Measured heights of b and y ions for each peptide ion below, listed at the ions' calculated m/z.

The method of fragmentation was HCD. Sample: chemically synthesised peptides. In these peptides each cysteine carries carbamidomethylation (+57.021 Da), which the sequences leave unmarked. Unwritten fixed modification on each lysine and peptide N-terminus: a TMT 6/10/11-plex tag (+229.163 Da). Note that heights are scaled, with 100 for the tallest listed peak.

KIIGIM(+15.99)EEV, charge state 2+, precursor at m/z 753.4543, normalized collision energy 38
118.0863	8	y1+
247.1288	4	y2+
376.1714	2	y3+
435.8125	100	b4++
492.3545	100	b5++
523.2068	4	y4+
565.8722	38	b6++
587.4281	36	b1+
630.3935	29	b7++
694.9148	22	b8++
700.5121	27	b2+
813.5963	20	b3+
870.6177	36	b4+
983.7018	18	b5+
1130.7372	2	b6+

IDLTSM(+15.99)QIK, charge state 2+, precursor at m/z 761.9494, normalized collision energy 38
343.2543	33	b1+
376.2757	68	y1+
458.2812	100	b2+
489.3598	23	y2+
571.3653	26	b3+
617.4184	17	y3+
672.4130	25	b4+
759.4450	16	b5+
764.4538	1	y4+
851.4858	3	y5+
906.4804	3	b6+
952.5335	3	y6+
1034.5389	3	b7+
1065.6176	3	y7+
1147.6230	2	b8+
1180.6445	2	y8+

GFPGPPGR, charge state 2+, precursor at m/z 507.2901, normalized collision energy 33
175.1190	31	y1+
232.1404	2	y2+
287.1917	20	b1+
329.1932	4	y3+
426.2459	8	y4+
434.2601	72	b2+
483.2674	5	y5+
531.3129	2	b3+
580.3202	67	y6+
588.3343	100	b4+
685.3871	5	b5+
727.3886	8	y7+
839.4613	15	b7+

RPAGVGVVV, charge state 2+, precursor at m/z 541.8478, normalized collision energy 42
118.0863	11	y1+
217.1547	27	y2+
306.1950	9	b4++
355.7292	7	b5++
384.2399	100	b6++
386.2713	19	b1+
433.7741	67	b7++
483.3083	16	b8++
611.3827	5	b4+
697.4243	1	y8+
710.4510	5	b5+
767.4725	54	b6+
866.5410	25	b7+
965.6094	2	b8+

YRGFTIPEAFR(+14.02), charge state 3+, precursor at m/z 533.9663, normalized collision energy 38
189.1346	54	y1+
275.1710	8	b2++
303.6817	3	b3++
317.1714	36	y5++
336.2030	3	y2+
377.2159	5	b4++
393.2336	10	b1+
407.2401	26	y3+
427.7397	27	b5++
484.2818	51	b6++
532.8082	6	b7++
536.2827	20	y4+
549.3347	1	b2+
597.3295	63	b8++
606.3561	1	b3+
632.8480	24	b9++
633.3355	100	y5+
706.3822	5	b10++
746.4196	6	y6+
753.4245	6	b4+
847.4672	4	y7+
854.4722	11	b5+
967.5563	10	b6+
994.5356	1	y8+
1051.5571	13	y9+
1193.6516	2	b8+
1264.6887	2	b9+

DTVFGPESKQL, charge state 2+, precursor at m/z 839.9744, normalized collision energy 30
345.1971	73	b1+
446.2448	68	b2+
545.3132	100	b3+
567.8215	5	y8++
617.4184	16	y3+
692.3817	76	b4+
704.4504	41	y4+
710.3978	57	b9++
749.4031	43	b5+
774.4271	79	b10++
833.4930	5	y5+
846.4559	5	b6+
930.5458	49	y6+
975.4985	22	b7+
987.5672	90	y7+
1062.5305	8	b8+
1134.6356	78	y8+
1233.7041	16	y9+
1334.7517	22	y10+

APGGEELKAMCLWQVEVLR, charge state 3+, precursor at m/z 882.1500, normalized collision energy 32
175.1190	10	y1+
288.2030	1	y2+
301.2073	32	b1+
387.2714	5	y3+
516.3140	1	y4+
615.3824	1	y5+
620.8687	7	b8++
641.3456	2	b5+
656.3873	5	b9++
721.9075	4	b10++
743.4410	2	y6+
770.3882	3	b6+
801.9229	2	b11++
858.4648	6	b12++
883.4723	100	b7+
929.5203	3	y7+
938.0309	3	y13++
951.5045	2	b13++
1015.5338	1	b14++
1202.6350	1	y9+
1235.6655	1	b18++
1333.6755	1	y10+

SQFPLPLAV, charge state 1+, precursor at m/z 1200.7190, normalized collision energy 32
189.1234	1	y2+
317.2022	12	b1+
399.2602	27	y4+
445.2608	52	b2+
512.3442	1	y5+
592.3292	100	b3+
609.3970	7	y6+
689.3820	26	b4+
756.4655	6	y7+
802.4661	84	b5+
899.5188	4	b6+
1012.6029	20	b7+
1083.6400	13	b8+

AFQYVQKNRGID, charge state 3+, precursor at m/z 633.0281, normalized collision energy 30
134.0448	7	y1+
247.1288	7	y2+
301.2073	63	b1+
448.2757	30	b2+
460.2514	15	y4+
466.2798	11	y6++
530.3090	26	y7++
574.2944	19	y5+
576.3343	100	b3+
579.8433	22	y8++
661.3749	33	y9++
662.3949	81	b7++
719.4164	30	b8++
725.4042	26	y10++
739.3976	78	b4+
798.9384	74	y11++
838.4661	22	b5+
1059.6108	19	y7+

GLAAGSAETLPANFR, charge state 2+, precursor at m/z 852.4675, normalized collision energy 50
175.1190	39	y1+
287.1917	100	b1+
322.1874	9	y2+
400.2757	60	b2+
436.2303	3	y3+
471.3128	56	b3+
507.2674	2	y4+
542.3500	27	b4+
599.3714	29	b5+
604.3202	10	y5+
686.4034	33	b6+
717.4042	2	y6+
757.4406	14	b7+
818.4519	2	y7+
886.4832	12	b8+
987.5308	2	b9+